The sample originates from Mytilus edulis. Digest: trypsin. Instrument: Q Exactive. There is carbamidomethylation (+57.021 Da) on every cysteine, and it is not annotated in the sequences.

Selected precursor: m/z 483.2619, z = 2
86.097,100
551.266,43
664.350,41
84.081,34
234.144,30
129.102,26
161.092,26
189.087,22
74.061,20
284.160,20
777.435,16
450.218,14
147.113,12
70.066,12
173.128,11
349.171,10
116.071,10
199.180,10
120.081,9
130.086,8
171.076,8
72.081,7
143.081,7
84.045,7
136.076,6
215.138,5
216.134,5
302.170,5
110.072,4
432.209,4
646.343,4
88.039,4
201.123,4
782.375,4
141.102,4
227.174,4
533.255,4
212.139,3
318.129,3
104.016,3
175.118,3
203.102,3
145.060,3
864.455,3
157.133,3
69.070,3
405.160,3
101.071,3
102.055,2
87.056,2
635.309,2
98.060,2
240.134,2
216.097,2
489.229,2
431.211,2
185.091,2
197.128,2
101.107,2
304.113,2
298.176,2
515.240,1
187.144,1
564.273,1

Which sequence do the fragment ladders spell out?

In neutral form, the 2+ precursor at m/z 483.2619 has a mass of 964.509 Da.

From the C-terminus, the y series, with water plus one proton (19.018) as its origin:
y1 147.113: +128.095 = K
y2 234.144: +87.031 = S
y3 349.171: +115.027 = D
y4 450.218: +101.047 = T
y5 551.266: +101.048 = T
y6 664.350: +113.084 = L/I
y7 777.435: +113.085 = L/I
Delta mass, final y ion to intact peptide (MH+): 188.08 = a gap, perhaps G + M, or S + T

b series | from N-terminus | start H+ (1.007):
b2 189.087: +188.080 = a gap, perhaps G + M, or S + T
b3 302.170: +113.083 = L/I

What the steps support is <188.080>LLTTDSK; they leave the rest open. L stands for leucine or isoleucine, which have the same mass.

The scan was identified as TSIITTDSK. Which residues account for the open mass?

188.080: TS, 188.080 by calculation
The whole peptide comes to 964.508 Da, against 964.509 measured.

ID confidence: 0.99
Explained peaks:
Imm-L/I	86.097
y5	551.266
y6	664.350
Imm-K-NH3	84.081
y2	234.144
y1-H2O	129.102
a2	161.092
b2	189.087
a1	74.061
b3-H2O	284.160
y7	777.435
y4	450.218
y1	147.113
internal SI-CO	173.128
y3	349.171
internal II-CO	199.180
y1-NH3	130.086
b2-H2O	171.076
internal IT	215.138
y2-H2O	216.134
b3	302.170
y4-H2O	432.209
y6-H2O	646.343
Imm-D	88.039
internal SI	201.123
internal II	227.174
y5-H2O	533.255
internal TTD	318.129
internal TT	203.102
internal TTDS	405.160
internal ITTD	431.211
internal TT-H2O	185.091
internal IT-H2O	197.128
Imm-K	101.107
internal TDS	304.113
internal IT-CO	187.144